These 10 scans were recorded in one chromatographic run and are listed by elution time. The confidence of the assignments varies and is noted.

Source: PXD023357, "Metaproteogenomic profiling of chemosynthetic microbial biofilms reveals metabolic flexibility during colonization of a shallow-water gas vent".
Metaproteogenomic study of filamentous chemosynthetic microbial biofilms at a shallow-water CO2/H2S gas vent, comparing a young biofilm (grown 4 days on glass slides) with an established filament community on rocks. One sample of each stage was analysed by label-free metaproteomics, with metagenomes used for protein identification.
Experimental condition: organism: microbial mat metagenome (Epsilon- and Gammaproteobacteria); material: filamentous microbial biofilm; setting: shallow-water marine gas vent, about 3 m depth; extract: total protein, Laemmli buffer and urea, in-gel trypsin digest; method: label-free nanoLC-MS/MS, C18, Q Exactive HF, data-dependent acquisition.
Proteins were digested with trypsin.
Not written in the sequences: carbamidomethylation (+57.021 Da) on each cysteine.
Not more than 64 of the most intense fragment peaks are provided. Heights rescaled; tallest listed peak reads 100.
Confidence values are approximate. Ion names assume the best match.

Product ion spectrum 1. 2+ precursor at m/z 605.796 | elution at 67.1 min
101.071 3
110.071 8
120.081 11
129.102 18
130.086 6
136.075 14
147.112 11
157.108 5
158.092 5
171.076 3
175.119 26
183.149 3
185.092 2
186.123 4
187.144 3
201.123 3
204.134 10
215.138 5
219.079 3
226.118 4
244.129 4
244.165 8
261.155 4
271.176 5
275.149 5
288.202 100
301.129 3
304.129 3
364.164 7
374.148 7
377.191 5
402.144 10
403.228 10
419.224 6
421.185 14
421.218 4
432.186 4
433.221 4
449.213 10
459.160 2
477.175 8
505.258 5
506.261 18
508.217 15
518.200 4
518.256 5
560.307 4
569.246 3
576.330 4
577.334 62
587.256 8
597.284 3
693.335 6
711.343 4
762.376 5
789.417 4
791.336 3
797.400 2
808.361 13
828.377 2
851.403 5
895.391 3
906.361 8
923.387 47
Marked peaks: 175.119 -> y1 | 288.202 -> y2 | 403.228 -> y3 | 518.256 -> y4 | 762.376 -> y6 | 449.213 -> b3 | 693.335 -> b5 | 808.361 -> b6 | 923.387 -> b7 | 157.108 -> y1-H2O | 158.092 -> y1-NH3 | 271.176 -> y2-NH3 | 432.186 -> b3-NH3 | 791.336 -> b6-NH3 | 906.361 -> b7-NH3 | 421.218 -> a3 | 895.391 -> a7 | 597.284 -> parent-NH3^2+ | 120.081 -> immonium F | 136.075 -> immonium Y
Likeliest peptide: RYEPFN(deam)DIR (high, 99%)
Intensity explained: 48%

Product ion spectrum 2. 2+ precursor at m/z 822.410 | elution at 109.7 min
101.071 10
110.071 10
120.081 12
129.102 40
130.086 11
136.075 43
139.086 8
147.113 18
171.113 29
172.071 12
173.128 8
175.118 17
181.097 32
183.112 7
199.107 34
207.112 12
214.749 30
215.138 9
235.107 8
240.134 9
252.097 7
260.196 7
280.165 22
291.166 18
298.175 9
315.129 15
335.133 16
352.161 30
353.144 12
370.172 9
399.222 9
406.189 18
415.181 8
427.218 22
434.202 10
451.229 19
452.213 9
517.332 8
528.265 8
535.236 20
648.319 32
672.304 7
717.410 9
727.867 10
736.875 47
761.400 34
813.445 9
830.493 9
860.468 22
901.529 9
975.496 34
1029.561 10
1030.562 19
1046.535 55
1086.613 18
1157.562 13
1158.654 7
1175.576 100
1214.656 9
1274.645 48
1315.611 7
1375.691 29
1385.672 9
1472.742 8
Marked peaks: no ion series assigned
Likeliest peptide: none found

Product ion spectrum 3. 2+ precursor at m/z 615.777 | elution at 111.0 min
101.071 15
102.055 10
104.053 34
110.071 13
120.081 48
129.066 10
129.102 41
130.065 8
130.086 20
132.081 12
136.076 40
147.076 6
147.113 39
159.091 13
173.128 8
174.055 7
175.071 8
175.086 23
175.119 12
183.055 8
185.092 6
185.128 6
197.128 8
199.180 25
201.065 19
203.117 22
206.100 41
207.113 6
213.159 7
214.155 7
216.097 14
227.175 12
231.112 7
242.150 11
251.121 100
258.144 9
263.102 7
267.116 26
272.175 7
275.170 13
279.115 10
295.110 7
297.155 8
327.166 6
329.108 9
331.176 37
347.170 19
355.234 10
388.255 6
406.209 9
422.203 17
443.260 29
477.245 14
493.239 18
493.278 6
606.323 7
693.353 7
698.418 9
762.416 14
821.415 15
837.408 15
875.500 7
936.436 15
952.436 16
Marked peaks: 147.113 -> y1 | 422.203 -> y3 | 493.239 -> y4 | 606.323 -> y5 | 693.353 -> y6 | 837.408 -> y8 | 952.436 -> y9 | 279.115 -> b2 | 129.102 -> y1-H2O | 130.086 -> y1-NH3 | 347.170 -> y2-H2O | 251.121 -> a2 | 242.150 -> internal-IAG | 104.053 -> immonium M | 120.081 -> immonium F | 159.091 -> immonium W
Likeliest peptide: MFDGSSIAGW(diox)K (fairly high, 90%)
Intensity explained: 40%

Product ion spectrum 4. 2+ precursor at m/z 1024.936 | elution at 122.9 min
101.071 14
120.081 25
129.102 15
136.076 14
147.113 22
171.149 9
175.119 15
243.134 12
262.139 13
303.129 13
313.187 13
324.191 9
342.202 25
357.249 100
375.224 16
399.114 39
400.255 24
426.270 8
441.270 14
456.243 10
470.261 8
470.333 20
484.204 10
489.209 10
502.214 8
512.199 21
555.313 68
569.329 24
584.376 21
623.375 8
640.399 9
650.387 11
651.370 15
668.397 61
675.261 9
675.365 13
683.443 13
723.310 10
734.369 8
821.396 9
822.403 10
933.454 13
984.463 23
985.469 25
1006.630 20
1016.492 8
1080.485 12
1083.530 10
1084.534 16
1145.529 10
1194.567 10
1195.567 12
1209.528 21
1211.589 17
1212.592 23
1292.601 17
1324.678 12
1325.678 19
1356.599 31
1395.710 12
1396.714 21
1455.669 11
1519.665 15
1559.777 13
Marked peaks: 147.113 -> y1 | 262.139 -> y2 | 375.224 -> y3 | 675.365 -> y6 | 933.454 -> y8 | 1080.485 -> y9 | 1209.528 -> y10 | 1356.599 -> y11 | 1519.665 -> y12 | 129.102 -> y1-H2O | 1016.492 -> y9-CH4SO | 1145.529 -> y10-CH4SO | 1292.601 -> y11-CH4SO | 1455.669 -> y12-CH4SO | 399.114 -> b4-H2O | 512.199 -> b5-H2O | 675.261 -> b6-H2O | 120.081 -> immonium F | 136.076 -> immonium Y
Likeliest peptide: EGN(deam)DLYFEM(ox)EESNVLDK (fairly high, 95%)
Intensity explained: 28%

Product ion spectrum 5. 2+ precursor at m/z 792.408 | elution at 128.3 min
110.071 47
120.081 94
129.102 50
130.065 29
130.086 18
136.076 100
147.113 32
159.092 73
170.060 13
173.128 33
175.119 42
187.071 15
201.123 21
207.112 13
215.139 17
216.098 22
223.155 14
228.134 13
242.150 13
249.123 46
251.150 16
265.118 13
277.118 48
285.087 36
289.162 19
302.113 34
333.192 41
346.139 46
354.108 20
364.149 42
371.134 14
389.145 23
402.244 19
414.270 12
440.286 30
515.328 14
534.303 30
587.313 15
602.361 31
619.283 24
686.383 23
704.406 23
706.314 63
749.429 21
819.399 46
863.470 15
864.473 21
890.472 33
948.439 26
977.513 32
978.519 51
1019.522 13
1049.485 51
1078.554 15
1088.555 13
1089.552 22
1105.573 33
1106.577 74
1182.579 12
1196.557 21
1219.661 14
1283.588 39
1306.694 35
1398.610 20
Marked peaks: 175.119 -> y1 | 289.162 -> y2 | 402.244 -> y3 | 515.328 -> y4 | 602.361 -> y5 | 749.429 -> y6 | 863.470 -> y7 | 977.513 -> y8 | 1105.573 -> y9 | 277.118 -> b2 | 364.149 -> b3 | 1088.555 -> y9-NH3 | 346.139 -> b3-H2O | 249.123 -> a2 | 120.081 -> immonium F | 864.473 -> y7 13C | 978.519 -> y8 13C | 1089.552 -> y9-NH3 13C | 1106.577 -> y9 13C
Likeliest peptide: FESIQNNFSLLNR via the M+2 peak (high, 99%)
Intensity explained: 35%

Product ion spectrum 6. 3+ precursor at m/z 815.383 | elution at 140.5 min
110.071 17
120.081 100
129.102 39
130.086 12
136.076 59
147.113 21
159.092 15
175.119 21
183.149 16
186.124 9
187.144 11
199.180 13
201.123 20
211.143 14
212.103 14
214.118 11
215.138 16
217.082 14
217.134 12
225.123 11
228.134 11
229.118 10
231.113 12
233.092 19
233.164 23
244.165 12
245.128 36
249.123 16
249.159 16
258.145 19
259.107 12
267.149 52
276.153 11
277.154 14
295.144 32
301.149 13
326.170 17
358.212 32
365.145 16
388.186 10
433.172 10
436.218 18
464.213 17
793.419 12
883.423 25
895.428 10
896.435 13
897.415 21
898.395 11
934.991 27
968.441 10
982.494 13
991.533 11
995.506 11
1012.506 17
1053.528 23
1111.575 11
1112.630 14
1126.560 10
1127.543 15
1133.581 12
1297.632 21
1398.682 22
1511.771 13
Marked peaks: 147.113 -> y1 | 276.153 -> y2 | 793.419 -> y6 | 295.144 -> b2 | 129.102 -> y1-H2O | 130.086 -> y1-NH3 | 258.145 -> y2-H2O | 968.441 -> b16-H2O^2+ | 267.149 -> a2 | 120.081 -> immonium F | 136.076 -> immonium Y
Likeliest peptide: FFVGPNVDEGFYYDFRVDEK via the M+1 peak (low, 60%)

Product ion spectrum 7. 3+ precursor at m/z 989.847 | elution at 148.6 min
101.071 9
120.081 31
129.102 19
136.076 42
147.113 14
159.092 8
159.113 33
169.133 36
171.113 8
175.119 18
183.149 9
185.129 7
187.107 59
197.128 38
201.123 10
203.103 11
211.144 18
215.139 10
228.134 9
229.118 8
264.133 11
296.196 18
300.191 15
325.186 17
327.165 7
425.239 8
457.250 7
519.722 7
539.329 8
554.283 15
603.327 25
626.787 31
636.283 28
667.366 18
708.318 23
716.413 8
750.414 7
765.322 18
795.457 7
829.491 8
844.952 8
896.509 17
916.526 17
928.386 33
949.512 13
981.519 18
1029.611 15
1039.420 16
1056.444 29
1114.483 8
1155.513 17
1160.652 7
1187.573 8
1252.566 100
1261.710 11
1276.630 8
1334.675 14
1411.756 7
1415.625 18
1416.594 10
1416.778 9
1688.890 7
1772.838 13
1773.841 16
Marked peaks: 147.113 -> y1 | 636.283 -> y6 | 765.322 -> y7 | 928.386 -> y8 | 1056.444 -> y9 | 1155.513 -> y10 | 1252.566 -> y11 | 626.787 -> y11^2+ | 1415.625 -> y12 | 708.318 -> y12^2+ | 1334.675 -> y23^2+ | 187.107 -> b2 | 300.191 -> b3 | 129.102 -> y1-H2O | 1039.420 -> y9-NH3 | 519.722 -> y9-H2O^2+ | 159.113 -> a2 | 169.133 -> internal-PV-CO | 171.113 -> internal-GL | 183.149 -> internal-LP-CO | 197.128 -> internal-PV | 211.144 -> internal-LP | 228.134 -> internal-LN | 325.186 -> internal-PVQ | 101.071 -> immonium Q | 120.081 -> immonium F | 136.076 -> immonium Y
Likeliest peptide: SVLPVIE(me)E(me)LNGLLFYPVQYEGEESSK (very low, 30%)

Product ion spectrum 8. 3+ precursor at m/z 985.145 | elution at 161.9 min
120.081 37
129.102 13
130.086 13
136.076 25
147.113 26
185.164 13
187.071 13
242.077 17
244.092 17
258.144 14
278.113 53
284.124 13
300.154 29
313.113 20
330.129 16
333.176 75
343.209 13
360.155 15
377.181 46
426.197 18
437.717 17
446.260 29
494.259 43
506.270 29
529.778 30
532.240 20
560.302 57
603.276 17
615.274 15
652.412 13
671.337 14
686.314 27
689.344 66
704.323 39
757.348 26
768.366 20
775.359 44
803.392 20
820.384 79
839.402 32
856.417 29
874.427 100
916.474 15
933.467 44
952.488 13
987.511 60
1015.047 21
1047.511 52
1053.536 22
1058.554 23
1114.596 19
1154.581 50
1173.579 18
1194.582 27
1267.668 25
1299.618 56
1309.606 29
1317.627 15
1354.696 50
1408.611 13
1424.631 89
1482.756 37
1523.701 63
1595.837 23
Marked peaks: 147.113 -> y1 | 333.176 -> y3 | 446.260 -> y4 | 560.302 -> y5 | 689.344 -> y6 | 360.155 -> b3 | 532.240 -> b5 | 704.323 -> b7 | 803.392 -> b8 | 916.474 -> b9 | 987.511 -> b10 | 129.102 -> y1-H2O | 130.086 -> y1-NH3 | 258.144 -> y2-H2O | 671.337 -> y6-H2O | 615.274 -> b6-H2O | 686.314 -> b7-H2O | 1482.756 -> b15-NH3 | 244.092 -> internal-ADG | 300.154 -> internal-LAD | 120.081 -> immonium F
Likeliest peptide: PDFTATAVLADGQIVEDFNLM(ox)ENLGEK (fairly high, 90%)
Intensity explained: 32%

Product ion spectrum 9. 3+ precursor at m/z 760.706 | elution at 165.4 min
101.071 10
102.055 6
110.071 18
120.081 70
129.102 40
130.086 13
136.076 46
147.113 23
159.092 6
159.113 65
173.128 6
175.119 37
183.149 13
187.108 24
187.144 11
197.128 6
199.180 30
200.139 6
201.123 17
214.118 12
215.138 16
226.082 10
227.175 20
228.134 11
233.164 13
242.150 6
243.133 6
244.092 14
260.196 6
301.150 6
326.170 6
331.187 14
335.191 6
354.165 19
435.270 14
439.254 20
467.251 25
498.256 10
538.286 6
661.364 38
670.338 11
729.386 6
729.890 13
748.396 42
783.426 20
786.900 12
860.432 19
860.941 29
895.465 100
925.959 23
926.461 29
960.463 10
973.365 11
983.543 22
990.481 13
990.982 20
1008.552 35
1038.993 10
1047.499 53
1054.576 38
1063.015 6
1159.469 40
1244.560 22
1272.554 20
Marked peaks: 175.119 -> y1 | 435.270 -> y3 | 661.364 -> y5 | 331.187 -> y5^2+ | 748.396 -> y6 | 895.465 -> y7 | 1008.552 -> y8 | 925.959 -> y15^2+ | 990.481 -> y16^2+ | 1047.499 -> y17^2+ | 187.108 -> b2 | 301.150 -> b3 | 1159.469 -> b10 | 1272.554 -> b11 | 1038.993 -> y17-NH3^2+ | 159.113 -> a2 | 1244.560 -> a11 | 199.180 -> internal-II-CO | 200.139 -> internal-NI-CO | 214.118 -> internal-VN | 215.138 -> internal-EL-CO | 226.082 -> internal-NE-H2O | 227.175 -> internal-II | 228.134 -> internal-NI | 243.133 -> internal-EL | 244.092 -> internal-NE | 102.055 -> immonium E | 120.081 -> immonium F | 926.461 -> y15^2+ 13C | 990.982 -> y16^2+ 13C
Likeliest peptide: SVNELFDTTNIIFSPEFLR + a potassium ion in place of a proton (+37.956 Da) (site open) (fairly high, 90%)

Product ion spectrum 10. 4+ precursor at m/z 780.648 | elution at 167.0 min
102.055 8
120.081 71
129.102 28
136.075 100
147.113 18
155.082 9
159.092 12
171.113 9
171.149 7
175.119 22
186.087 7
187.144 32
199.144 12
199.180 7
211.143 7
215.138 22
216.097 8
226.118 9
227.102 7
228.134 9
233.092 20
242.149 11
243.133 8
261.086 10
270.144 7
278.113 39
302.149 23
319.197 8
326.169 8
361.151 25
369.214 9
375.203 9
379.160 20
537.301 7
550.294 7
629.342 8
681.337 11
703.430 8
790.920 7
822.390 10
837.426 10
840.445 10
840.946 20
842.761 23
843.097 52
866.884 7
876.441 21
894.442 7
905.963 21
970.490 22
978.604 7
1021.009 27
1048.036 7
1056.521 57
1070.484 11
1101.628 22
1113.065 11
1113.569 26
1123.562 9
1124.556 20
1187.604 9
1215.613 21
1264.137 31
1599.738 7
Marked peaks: 147.113 -> y1 | 319.197 -> y3 | 537.301 -> y5 | 1123.562 -> y10 | 840.445 -> y15^2+ | 905.963 -> y16^2+ | 970.490 -> y17^2+ | 1021.009 -> y18^2+ | 1056.521 -> y19^2+ | 1113.065 -> y20^2+ | 842.761 -> y23^3+ | 876.441 -> y24^3+ | 278.113 -> b2 | 379.160 -> b3 | 894.442 -> b8 | 129.102 -> y1-H2O | 261.086 -> b2-NH3 | 361.151 -> b3-H2O | 155.082 -> internal-PG | 187.144 -> internal-TI-CO | 215.138 -> internal-TI | 216.097 -> internal-NT | 302.149 -> internal-PGF | 369.214 -> internal-ITPG | 102.055 -> immonium E | 120.081 -> immonium F | 136.075 -> immonium Y | 840.946 -> y15^2+ 13C | 843.097 -> y23^3+ 13C | 1113.569 -> y20^2+ 13C | 1124.556 -> y10 13C
Likeliest peptide: YNTITPGFIATEMTDVLKDEVKDAFTAK via the M+1 peak (high, 99%)
Intensity explained: 68%